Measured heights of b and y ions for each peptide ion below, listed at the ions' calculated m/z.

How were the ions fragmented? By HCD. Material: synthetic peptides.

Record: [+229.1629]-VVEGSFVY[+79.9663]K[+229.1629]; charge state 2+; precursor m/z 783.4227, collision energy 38
329.239 100 b1
376.276 37 y1
428.307 45 b2
557.350 42 b3
614.371 13 b4
619.305 35 y2
701.403 22 b5
718.374 20 y3
848.472 23 b6
865.442 14 y4
947.540 18 b7
952.474 9 y5
1009.496 25 y6
1138.538 9 y7
1190.570 5 b8
1237.607 20 y8

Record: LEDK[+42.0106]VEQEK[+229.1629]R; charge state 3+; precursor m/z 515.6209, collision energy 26
175.119 2 y1
243.134 19 b2
266.692 2 y2^2
331.213 1 y3^2
358.161 2 b3
395.243 5 y4^2
459.764 16 y5^2
509.298 21 y6^2
528.266 2 b4
594.351 15 y7^2
651.864 100 y8^2
716.386 36 y9^2

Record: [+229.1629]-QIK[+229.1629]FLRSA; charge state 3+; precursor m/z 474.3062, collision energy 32
120.081 15 F immonium
177.087 33 y2
333.188 6 y3
358.229 28 b1
414.789 91 b3^2
446.272 5 y4
471.313 7 b2
475.803 15 y6^2
488.323 100 b4^2
532.345 36 y7^2
544.865 64 b5^2
593.341 8 y5